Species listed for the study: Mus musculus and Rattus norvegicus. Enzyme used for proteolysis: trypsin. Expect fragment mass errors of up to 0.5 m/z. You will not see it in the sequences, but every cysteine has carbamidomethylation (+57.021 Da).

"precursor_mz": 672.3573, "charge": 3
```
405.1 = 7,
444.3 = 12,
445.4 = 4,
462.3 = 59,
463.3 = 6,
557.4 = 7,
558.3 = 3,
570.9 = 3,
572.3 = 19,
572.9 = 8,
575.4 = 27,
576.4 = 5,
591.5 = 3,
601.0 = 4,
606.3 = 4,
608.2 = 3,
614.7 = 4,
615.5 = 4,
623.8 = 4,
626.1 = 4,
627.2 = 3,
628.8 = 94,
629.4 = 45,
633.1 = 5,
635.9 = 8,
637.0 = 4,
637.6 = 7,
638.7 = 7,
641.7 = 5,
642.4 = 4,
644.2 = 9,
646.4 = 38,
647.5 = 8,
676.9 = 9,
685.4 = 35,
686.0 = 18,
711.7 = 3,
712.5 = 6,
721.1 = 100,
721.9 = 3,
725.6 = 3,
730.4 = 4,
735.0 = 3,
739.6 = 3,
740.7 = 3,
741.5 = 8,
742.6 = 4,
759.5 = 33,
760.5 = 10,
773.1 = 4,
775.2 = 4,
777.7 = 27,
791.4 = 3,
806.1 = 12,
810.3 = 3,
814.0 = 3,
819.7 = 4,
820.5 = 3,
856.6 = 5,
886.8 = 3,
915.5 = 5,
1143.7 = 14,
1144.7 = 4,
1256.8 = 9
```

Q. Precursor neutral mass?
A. The neutral mass is 2014.050 Da, from (m/z − 1.00728) × 3.

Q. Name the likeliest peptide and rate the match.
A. (-17.03)-QILEREYNNLLALGTER (99%)

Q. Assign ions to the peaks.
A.
721.1,b12²⁺
628.8,b10²⁺
462.3,y4
646.4,y6
685.4,b11²⁺
759.5,y7
575.4,y5
777.7,b13²⁺
572.3,b9²⁺
1143.7,b9
806.1,b14²⁺
444.3,y4-H2O
760.5,y7 isotope
1256.8,b10
647.5,y6 isotope
741.5,y7-H2O
557.4,y5-H2O
463.3,y4 isotope
915.5,b7
576.4,y5 isotope
856.6,b15²⁺
1144.7,b9 isotope
445.4,y4-H2O isotope